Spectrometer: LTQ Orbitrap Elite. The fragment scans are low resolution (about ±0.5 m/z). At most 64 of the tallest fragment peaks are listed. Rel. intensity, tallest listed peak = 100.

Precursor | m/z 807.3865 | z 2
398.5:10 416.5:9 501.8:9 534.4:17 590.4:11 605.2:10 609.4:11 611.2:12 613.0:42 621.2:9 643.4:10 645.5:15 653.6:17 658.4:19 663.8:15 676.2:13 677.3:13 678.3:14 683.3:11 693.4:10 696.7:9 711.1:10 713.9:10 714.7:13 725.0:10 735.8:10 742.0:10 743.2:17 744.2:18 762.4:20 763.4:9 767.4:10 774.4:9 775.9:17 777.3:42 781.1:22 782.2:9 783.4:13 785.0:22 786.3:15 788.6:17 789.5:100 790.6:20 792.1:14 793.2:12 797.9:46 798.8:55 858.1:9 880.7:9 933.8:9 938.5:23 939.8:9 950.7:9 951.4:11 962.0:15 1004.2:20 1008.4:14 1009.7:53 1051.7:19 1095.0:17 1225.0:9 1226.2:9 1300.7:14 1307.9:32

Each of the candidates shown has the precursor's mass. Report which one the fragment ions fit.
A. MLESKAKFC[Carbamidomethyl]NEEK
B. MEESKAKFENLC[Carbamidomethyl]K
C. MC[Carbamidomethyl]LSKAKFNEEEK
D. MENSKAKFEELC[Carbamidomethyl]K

B, MEESKAKFENLC[Carbamidomethyl]K. Matched b and y fragment ions: 4 for A, 12 for B, 4 for C and 6 for D.

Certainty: 0.99
Labelled peaks: y4 = 534.4, b5 = 605.2, y10 2+ = 613.0, b6-H2O = 658.4, precursor-H2O 2+ = 798.8, y7 = 938.5, b8 = 951.4, y8 = 1009.7, b11 = 1307.9